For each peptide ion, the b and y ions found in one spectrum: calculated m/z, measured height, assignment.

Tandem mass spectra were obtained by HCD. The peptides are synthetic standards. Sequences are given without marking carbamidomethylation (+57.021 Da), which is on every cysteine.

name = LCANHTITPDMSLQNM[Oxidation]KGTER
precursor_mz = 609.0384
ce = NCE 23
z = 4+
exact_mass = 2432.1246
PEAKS
175.12 [2] (y1)
274.12 [15] (b2)
298.63 [3] (b5 2+)
345.16 [1] (b3)
349.16 [13] (b6 2+)
405.70 [11] (b7 2+)
426.21 [2] (y7 2+)
456.22 [29] (b8 2+)
462.23 [2] (y4)
490.23 [3] (y8 2+)
504.75 [2] (b9 2+)
508.24 [100] (y13 3+)
541.92 [28] (y14 3+)
546.78 [4] (y9 2+)
562.26 [3] (b10 2+)
590.29 [21] (y10 2+)
596.26 [3] (b5)
627.78 [3] (b11 2+)
655.81 [17] (y11 2+)
658.98 [1] (y17 3+)
697.00 [4] (y18 3+)
697.31 [10] (b6)
713.33 [15] (y12 2+)
720.68 [45] (y19 3+)
737.36 [1] (y6)
753.68 [1] (b20 3+)
761.85 [99] (y13 2+)
774.02 [36] (y20 3+)
810.39 [10] (b7)
812.38 [31] (y14 2+)
851.40 [1] (y7)
868.92 [7] (y15 2+)
911.44 [20] (b8)
919.44 [2] (y16 2+)
1123.52 [1] (b10)

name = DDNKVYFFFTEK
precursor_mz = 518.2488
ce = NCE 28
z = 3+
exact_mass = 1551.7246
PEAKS
147.11 [8] (y1)
231.06 [9] (b2)
262.64 [7] (y4 2+)
276.16 [9] (y2)
286.64 [1] (b5 2+)
336.17 [16] (y5 2+)
345.10 [4] (b3)
368.17 [3] (b6 2+)
377.20 [37] (y3)
409.71 [9] (y6 2+)
441.70 [2] (b7 2+)
473.20 [18] (b4)
491.24 [3] (y7 2+)
524.27 [88] (y4)
572.27 [53] (b5)
604.82 [4] (y9 2+)
661.84 [12] (y10 2+)
671.34 [100] (y5)
719.36 [9] (y11 2+)
735.33 [62] (b6)
818.41 [48] (y6)
882.40 [31] (b7)
981.47 [14] (y7)
1029.47 [4] (b8)
1080.54 [5] (y8)

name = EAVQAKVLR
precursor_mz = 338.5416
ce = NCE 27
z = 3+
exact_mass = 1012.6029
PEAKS
175.12 [22] (y1)
194.14 [1] (y3 2+)
201.09 [2] (b2)
258.19 [16] (y4 2+)
288.20 [44] (y2)
293.71 [43] (y5 2+)
357.73 [53] (y6 2+)
387.27 [82] (y3)
407.27 [100] (y7 2+)
442.79 [24] (y8 2+)
515.37 [36] (y4)
586.40 [71] (y5)
714.46 [18] (y6)

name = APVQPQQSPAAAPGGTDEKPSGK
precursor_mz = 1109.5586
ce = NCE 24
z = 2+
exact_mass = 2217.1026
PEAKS
169.10 [6] (b2)
388.22 [56] (y4)
396.22 [49] (b4)
493.28 [3] (b5)
516.31 [12] (y5)
621.34 [9] (b6)
645.36 [33] (y6)
749.39 [20] (b7)
760.38 [6] (y7)
836.43 [31] (b8)
861.43 [5] (y8)
911.95 [100] (y19 2+)
918.45 [5] (y9)
975.47 [7] (y10)
975.98 [19] (y20 2+)
1004.52 [10] (b10)
1008.00 [3] (b21 2+)
1025.51 [16] (y21 2+)
1072.53 [97] (y11)
1074.04 [13] (y22 2+)
1075.55 [21] (b11)
1143.56 [27] (y12)
1146.59 [72] (b12)
1214.60 [9] (y13)
1285.64 [3] (y14)
1382.69 [37] (y15)
1469.72 [21] (y16)
1573.76 [15] (b17)
1597.78 [7] (y17)
1702.80 [5] (b18)
1822.89 [36] (y19)
1830.90 [12] (b19)

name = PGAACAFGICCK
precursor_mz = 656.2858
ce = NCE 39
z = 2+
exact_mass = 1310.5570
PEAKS
147.11 [35] (y1)
155.08 [92] (b2)
226.12 [100] (b3)
297.16 [37] (b4)
307.14 [53] (y2)
457.19 [10] (b5)
467.17 [75] (y3)
528.22 [10] (b6)
580.26 [12] (y4)
637.28 [31] (y5)
675.29 [4] (b7)
732.31 [7] (b8)
784.35 [21] (y6)
845.40 [3] (b9)
855.39 [12] (y7)
1015.42 [7] (y8)
1086.45 [5] (y9)
1157.49 [3] (y10)